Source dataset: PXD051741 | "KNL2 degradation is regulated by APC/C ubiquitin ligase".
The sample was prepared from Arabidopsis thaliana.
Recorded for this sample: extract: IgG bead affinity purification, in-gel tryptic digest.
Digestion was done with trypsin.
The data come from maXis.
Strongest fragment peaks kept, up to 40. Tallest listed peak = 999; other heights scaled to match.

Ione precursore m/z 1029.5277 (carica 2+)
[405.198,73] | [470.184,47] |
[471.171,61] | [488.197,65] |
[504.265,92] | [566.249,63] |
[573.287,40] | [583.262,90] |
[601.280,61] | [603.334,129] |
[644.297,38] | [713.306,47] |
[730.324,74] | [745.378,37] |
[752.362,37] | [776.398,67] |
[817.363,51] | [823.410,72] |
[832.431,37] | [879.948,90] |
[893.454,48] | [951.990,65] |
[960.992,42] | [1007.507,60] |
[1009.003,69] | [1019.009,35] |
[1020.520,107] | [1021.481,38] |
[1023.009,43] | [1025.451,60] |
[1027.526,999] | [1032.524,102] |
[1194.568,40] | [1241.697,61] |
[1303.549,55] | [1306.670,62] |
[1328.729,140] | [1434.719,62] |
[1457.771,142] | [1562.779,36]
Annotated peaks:
  405.20 y3
  504.27 y4
  603.33 y5
  1241.70 y11
  1328.73 y12
  1457.77 y13
  488.20 b4
  601.28 b5
  730.32 b6
  817.36 b7
  470.18 b4-H2O
  471.17 b4-NH3
  573.29 a5
  1020.52 p-H2O++
First choice: QEETIESTDPILVVVEEK - 90%
Elemental formula: C89H148N20O35; Error: -0.4 ppm; Intensity explained: 32%; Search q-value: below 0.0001; Observed mass: 2057.041 Da; Residues the ladder does not order: Q1-T4, T8-V13, E16-K18